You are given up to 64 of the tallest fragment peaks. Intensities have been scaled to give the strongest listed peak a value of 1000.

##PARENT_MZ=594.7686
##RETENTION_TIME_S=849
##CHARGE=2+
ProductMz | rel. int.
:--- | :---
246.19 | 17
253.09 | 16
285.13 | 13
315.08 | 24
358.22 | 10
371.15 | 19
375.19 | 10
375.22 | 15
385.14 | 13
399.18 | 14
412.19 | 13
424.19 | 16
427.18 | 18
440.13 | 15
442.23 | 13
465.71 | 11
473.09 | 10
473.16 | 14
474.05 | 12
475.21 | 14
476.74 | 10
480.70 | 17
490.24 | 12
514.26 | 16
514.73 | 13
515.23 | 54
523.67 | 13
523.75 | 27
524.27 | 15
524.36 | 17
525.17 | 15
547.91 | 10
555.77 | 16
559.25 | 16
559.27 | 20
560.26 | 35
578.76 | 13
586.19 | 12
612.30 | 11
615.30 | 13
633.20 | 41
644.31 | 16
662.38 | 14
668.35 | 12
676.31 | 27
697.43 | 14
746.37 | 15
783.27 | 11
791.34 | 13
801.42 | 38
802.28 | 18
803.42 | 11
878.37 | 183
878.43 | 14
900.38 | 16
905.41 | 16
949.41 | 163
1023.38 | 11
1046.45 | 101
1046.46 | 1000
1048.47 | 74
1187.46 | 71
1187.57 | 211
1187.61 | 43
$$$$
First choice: AAPASDDGEEVK
How sure: 99%
Modifications: none
Chemical formula: C48H77N13O22
Calculated monoisotopic mass: 1187.5306 Da
Bond coverage: 7 of 11
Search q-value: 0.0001
Species: Caulobacter vibrioides
Measured neutral mass: 1187.523 Da
Specificity: one end was not made by the enzyme
Order not fixed by the main ion series: D7-E9, E10-K12
Matched peaks:
375.22	y3
676.31	y6
791.34	y7
878.37	y8
949.41	y9
475.21	y9^2
1046.46	y10
559.25	y11^2
514.73	y10-18^2
515.23	y10-17^2

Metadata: The sample under study is from Caulobacter vibrioides NA1000. Sample conditions: strain: NA1000; medium: PYE. The sample was digested using trypsin. Spectrometer: timsTOF Pro.